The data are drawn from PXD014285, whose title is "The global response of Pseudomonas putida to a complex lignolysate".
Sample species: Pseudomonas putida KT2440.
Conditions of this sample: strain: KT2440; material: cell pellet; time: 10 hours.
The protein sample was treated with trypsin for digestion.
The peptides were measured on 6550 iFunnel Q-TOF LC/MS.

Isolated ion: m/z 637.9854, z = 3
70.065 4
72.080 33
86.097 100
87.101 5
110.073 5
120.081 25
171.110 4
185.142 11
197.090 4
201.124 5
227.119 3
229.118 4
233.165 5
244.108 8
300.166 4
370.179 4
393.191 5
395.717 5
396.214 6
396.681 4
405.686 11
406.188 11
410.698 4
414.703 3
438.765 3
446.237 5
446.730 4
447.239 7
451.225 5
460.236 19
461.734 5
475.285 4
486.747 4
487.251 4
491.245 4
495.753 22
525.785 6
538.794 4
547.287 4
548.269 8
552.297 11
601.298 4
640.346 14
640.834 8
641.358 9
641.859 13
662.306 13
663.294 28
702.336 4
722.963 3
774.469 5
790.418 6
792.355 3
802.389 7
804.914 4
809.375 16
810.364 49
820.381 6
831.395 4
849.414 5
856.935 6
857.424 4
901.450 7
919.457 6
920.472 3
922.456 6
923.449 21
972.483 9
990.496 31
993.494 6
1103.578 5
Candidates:
1) EAPLHASNVAIFNGETNK: fairly confident, 90%
Calculated mass: 1910.9486 Da
Share of listed intensity explained: 56%
Bonds covered: 7 of 17
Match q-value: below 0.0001
Protein match: Large ribosomal subunit protein uL24 (rplX, Q88QM4)
Taxon: Pseudomonas putida
Neutral mass: 1910.934 Da
Residues whose order the peaks leave open: E1-N8, E15-K18
Labelled peaks: 491.245 [y4], 548.269 [y5], 662.306 [y6], 809.375 [y7], 922.456 [y8], 461.734 [y8++], 993.494 [y9], 820.381 [b8], 410.698 [b8++], 919.457 [b9], 460.236 [b9++], 990.496 [b10], 495.753 [b10++], 1103.578 [b11], 552.297 [b11++], 792.355 [y7-NH3], 396.681 [y7-NH3++], 601.298 [b6-H2O], 802.389 [b8-H2O], 901.450 [b9-H2O], 451.225 [b9-H2O++], 972.483 [b10-H2O], 486.747 [b10-H2O++], 171.110 [internal-VA], 446.237 [internal-AIFN], 70.065 [immonium P], 72.080 [immonium V], 86.097 [immonium L/I], 110.073 [immonium H], 120.081 [immonium F], 87.101 [immonium L/I 13C], 487.251 [b10-H2O++ 13C]